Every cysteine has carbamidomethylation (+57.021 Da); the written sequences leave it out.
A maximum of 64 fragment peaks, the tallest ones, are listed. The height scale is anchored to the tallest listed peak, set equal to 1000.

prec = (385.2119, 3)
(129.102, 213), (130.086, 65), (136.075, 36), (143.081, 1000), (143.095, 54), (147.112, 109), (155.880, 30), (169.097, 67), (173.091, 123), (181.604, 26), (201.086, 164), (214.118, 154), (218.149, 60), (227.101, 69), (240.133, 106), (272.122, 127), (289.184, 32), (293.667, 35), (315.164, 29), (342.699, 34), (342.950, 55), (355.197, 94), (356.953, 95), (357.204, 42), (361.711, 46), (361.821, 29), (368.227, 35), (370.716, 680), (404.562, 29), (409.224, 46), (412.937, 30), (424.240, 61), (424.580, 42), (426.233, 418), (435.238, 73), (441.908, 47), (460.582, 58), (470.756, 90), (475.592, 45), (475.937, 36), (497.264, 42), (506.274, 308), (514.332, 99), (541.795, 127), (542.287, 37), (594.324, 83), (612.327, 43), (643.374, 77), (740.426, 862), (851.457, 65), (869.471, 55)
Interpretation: AAAAEPEKPAAK, 0.99
Mods: none
Monoisotopic mass: 1152.6139 Da
Mass error: -0.0 ppm
Share of listed intensity explained: 85%
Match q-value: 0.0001
Observed mass: 1152.614 Da
Labelled peaks: 143.081 is b2; 740.426 is y7; 370.716 is y7(2+); 426.233 is y8-H2O(2+); 506.274 is y10(2+); 129.102 is y1-H2O; 201.086 is int AE; 214.118 is b3; 541.795 is y11(2+); 272.122 is int AAE; 173.091 is int AE-CO; 147.112 is y1; 240.133 is int PAA; 514.332 is y5; 355.197 is int PEK; 470.756 is y9(2+); 594.324 is int PEKPAA; 643.374 is y6; 435.238 is y8(2+); 227.101 is int EP; 169.097 is int PA; 130.086 is y1-NH3; 851.457 is y8-H2O; 218.149 is y2; 869.471 is y8; 361.711 is y7-H2O(2+); 497.264 is y10-H2O(2+); 368.227 is y4-H2O; 289.184 is y3

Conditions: Sample organism: Caenorhabditis elegans. Recorded for this sample: material: embryos; treatment: heat stress (26 °C); extract: GFP-Trap immunoprecipitation. The protease used was trypsin. Tandem mass spectra were obtained on Orbitrap Exploris 480 by means of HCD fragmentation.